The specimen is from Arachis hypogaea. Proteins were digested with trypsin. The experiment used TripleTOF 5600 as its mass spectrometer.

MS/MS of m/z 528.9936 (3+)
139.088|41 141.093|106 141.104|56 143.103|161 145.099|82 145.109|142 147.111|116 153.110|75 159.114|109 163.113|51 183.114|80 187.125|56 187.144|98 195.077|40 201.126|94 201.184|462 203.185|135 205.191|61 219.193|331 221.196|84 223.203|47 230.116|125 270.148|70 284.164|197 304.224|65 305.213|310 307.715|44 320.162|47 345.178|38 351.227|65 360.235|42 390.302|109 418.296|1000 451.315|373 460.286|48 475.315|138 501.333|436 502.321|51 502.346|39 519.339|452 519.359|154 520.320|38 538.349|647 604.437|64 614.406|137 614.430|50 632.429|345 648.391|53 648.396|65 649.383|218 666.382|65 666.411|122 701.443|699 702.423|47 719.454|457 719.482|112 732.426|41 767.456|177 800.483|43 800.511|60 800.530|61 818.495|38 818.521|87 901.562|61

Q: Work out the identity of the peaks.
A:
- 451.32: y1
- 538.35: y2
- 666.41: y3
- 767.46: y4
- 418.30: b1
- 519.34: b2
- 632.43: b3
- 719.45: b4
- 818.52: b5
- 648.40: y3-H2O
- 649.38: y3-NH3
- 501.33: b2-H2O
- 614.43: b3-H2O
- 701.44: b4-H2O
- 800.51: b5-H2O
- 901.56: b6-H2O
- 390.30: a1
- 604.44: a3
- 305.21: cleaved tag

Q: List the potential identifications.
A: {"[iTRAQ8plex]-ITLSVTQSK[iTRAQ8plex]": "confident, 99%"}

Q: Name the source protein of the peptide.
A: 33 kDa subunit of oxygen evolving system of photosystem II (Ahy_A07g031238, A0A445C3D7), residues 488 to 496 (other genes whose proteins hold it: 3).

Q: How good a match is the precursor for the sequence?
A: Theoretical m/z 528.9975; mass error -7.4 ppm.

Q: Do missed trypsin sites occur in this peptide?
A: No site was missed.